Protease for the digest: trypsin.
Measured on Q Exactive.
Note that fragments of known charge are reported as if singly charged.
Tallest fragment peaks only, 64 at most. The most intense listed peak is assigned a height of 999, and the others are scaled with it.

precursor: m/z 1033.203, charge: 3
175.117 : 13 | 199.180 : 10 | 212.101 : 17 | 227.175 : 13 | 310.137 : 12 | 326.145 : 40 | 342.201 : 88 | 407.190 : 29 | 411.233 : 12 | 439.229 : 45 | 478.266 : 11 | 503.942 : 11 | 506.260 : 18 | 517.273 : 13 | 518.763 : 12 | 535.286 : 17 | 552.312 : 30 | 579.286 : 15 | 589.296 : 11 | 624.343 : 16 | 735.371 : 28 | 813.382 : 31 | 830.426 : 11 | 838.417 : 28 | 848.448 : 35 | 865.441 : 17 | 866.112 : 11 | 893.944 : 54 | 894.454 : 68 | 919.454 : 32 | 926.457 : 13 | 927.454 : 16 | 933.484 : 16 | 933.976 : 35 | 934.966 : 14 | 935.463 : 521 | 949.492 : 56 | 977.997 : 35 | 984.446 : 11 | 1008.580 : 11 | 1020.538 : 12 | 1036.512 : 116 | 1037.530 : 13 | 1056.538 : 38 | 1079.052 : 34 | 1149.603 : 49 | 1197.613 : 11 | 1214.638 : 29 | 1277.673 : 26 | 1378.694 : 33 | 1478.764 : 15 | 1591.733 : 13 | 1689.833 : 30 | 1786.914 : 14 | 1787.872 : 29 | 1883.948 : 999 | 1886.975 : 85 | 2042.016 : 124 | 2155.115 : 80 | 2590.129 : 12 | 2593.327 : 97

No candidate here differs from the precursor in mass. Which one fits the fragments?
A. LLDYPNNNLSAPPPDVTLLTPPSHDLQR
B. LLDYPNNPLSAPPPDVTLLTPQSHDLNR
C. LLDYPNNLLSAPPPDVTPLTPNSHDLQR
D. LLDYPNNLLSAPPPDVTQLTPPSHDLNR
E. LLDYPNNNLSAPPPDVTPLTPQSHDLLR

D fits best. Series b and y, matched ions: 6 for A, 7 for B, 14 for C, 20 for D and 5 for E.

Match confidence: 99%
What each peak is: y1 at 175.117, a2 at 199.180, internal PN at 212.101, b2 at 227.175, internal PPD at 310.137, internal PNN at 326.145, b3 at 342.201, internal PPPD at 407.190, internal PNNL at 439.229, internal PPPDV at 506.260, y4 at 517.273, y9^2 at 518.763, internal PNNLL at 552.312, b7-NH3 at 813.382, y7 at 838.417, y16^2 at 893.944, b8-NH3 at 926.457, y17-H2O^2 at 933.484, y17-NH3^2 at 933.976, y8 at 935.463, y18^2 at 977.997, y9 at 1036.512, y10 at 1149.603, b11-NH3 at 1197.613, b11 at 1214.638, y11 at 1277.673, y12 at 1378.694, y15 at 1689.833, y16 at 1786.914, y17 at 1883.948, y19 at 2042.016, y20 at 2155.115, y24 at 2593.327